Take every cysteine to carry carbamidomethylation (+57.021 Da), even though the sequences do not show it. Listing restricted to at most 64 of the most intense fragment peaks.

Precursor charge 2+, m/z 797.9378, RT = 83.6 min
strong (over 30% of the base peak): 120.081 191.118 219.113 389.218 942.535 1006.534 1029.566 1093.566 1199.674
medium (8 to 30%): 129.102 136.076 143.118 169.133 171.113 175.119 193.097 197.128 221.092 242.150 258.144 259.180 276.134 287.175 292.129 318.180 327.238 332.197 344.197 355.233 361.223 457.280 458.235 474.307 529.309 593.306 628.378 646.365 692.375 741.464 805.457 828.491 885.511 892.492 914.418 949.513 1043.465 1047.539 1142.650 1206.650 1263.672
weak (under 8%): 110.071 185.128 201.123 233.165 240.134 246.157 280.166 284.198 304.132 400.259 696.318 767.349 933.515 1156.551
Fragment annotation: Imm-F = 120.08, internal LG-CO = 143.12, internal LG = 171.11, y1 = 175.12, internal AL = 185.13, a2 = 191.12, internal LS = 201.12, b2 = 219.11, internal GLS-H2O = 240.13, internal ALG = 242.15, y2 = 246.16, internal GLS = 258.14, internal LGL = 284.20, b3 = 332.20, internal ALGL = 355.23, a4 = 361.22, b4 = 389.22, y5-CH4SO = 529.31, y5 = 593.31, y6-CH4SO = 628.38, y6 = 692.38, y7-CH4SO = 741.46, y7 = 805.46, y8-CH4SO = 828.49, y9-CH4SO = 885.51, y8 = 892.49, y10-CH4SO = 942.54, y9 = 949.51, y10 = 1006.53, y11-CH4SO = 1029.57, y11 = 1093.57, y12-CH4SO = 1142.65, y13-CH4SO = 1199.67, y12 = 1206.65, y13 = 1263.67
Top candidate: FALGLSGGSLVSM(ox)LAR (confidence 99%)
Theoretical neutral mass: 1593.8549 Da | Error: +3.9 ppm | Share of listed intensity explained: 73% | Backbone bonds with an ion: 12 of 15 | From protein: 6-phosphogluconolactonase (PGLS, O95336) | Location: 41-56 | Residues the ladder does not order: F1-A2, S12-L14
Probably mixed in: GYAFIEFASFEDAK, charge 2, m/z 797.88; its peaks: b2 = 221.09, b3 = 292.13, y6 = 696.32, y9 = 1043.47, y10 = 1156.55

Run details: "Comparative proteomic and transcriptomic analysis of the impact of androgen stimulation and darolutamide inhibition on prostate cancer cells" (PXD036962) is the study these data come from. The sample is from Homo sapiens. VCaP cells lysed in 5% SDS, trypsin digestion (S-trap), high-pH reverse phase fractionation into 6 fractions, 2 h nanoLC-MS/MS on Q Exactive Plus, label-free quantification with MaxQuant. Digest: trypsin. Acquisition: HCD on Q Exactive Plus.